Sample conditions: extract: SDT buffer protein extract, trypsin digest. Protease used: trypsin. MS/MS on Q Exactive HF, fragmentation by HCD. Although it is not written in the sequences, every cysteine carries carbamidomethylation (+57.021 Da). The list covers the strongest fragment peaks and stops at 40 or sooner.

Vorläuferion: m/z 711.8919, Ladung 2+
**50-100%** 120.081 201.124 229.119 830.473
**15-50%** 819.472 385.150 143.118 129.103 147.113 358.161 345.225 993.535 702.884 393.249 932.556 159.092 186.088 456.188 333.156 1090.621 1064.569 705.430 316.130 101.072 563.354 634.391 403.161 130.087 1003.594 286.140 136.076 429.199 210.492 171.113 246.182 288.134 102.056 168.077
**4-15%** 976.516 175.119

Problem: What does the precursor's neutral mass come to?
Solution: Neutral mass = 2 × (m/z − 1.00728) = 1421.769 Da.

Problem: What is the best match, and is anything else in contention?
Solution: QGFSALNAAGIFVK, confident, 99%

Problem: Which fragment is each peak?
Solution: a1 = 101.072, imm(F) = 120.081, y1-H2O = 129.103, y1-NH3 = 130.087, int. GI-CO = 143.118, y1 = 147.113, b2-H2O = 168.077, int. GI = 171.113, b2 = 186.088, y2 = 246.182, b3-NH3 = 316.130, b3 = 333.156, y3 = 393.249, b4-NH3 = 403.161, y5 = 563.354, y6 = 634.391, precursor-H2O++ = 702.884, y7 = 705.430, y8 = 819.472, y9 = 932.556, y10 = 1003.594, y11 = 1090.621

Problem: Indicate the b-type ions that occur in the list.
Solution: b2 and b3.

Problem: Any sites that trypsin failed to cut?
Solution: Zero.

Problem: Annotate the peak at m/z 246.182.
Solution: For m/z 246.182, the assignment is y2: the last 2 residues (VK), charge 1+.

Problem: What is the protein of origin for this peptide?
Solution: Epoxide hydrolase 1-like (LOC116306879, A0A6P8IZD5, Actinia tenebrosa), residues 449 to 462.